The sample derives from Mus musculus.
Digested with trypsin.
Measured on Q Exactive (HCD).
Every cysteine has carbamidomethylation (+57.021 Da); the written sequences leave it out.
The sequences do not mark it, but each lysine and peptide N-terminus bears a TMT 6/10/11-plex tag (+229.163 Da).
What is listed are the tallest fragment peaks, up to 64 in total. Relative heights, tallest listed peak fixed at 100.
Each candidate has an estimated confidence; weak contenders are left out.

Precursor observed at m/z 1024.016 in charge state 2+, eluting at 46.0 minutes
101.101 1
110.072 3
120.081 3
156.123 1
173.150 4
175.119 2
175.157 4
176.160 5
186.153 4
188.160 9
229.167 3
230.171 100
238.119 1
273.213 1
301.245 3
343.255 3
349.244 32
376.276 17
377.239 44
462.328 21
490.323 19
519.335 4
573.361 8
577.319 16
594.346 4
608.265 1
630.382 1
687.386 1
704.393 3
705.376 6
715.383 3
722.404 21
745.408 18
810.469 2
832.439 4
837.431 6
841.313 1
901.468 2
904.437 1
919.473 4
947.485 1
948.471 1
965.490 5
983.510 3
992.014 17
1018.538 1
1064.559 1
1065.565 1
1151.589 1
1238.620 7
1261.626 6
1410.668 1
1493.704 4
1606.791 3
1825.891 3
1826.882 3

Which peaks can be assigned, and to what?
120.08  immonium F
230.17  cleaved tag
349.24  a1
376.28  y1
377.24  b1
462.33  a2
490.32  b2
573.36  b3-CH4SO
577.32  y2-NH3
594.35  y2
630.38  b4-CH4SO
704.39  y3-H2O
705.38  y3-NH3
722.40  y3
745.41  b5-CH4SO
832.44  b6-CH4SO
837.43  y4
919.47  b7-CH4SO
947.49  y5-H2O
948.47  y5-NH3
965.49  y5
992.01  precursor-CH4SO^2
1018.54  b8-CH4SO
1064.56  y6
1065.57  y6 M+1
1151.59  y7
1238.62  y8
1261.63  b10-CH4SO
1410.67  y10
1493.70  y11-CH4SO
1606.79  y12-CH4SO

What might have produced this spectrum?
{"FIM(+15.99)GDSSVQDQW(+31.99)K": "90%"}

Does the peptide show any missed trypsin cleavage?
No, none.

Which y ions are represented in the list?
y1, y2, y3, y4, y5, y6, y7, y8 and y10.

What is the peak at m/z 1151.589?
The annotation at m/z 1151.589 is y7, which stands for the last 7 residues (SVQDQWK), charge 1+.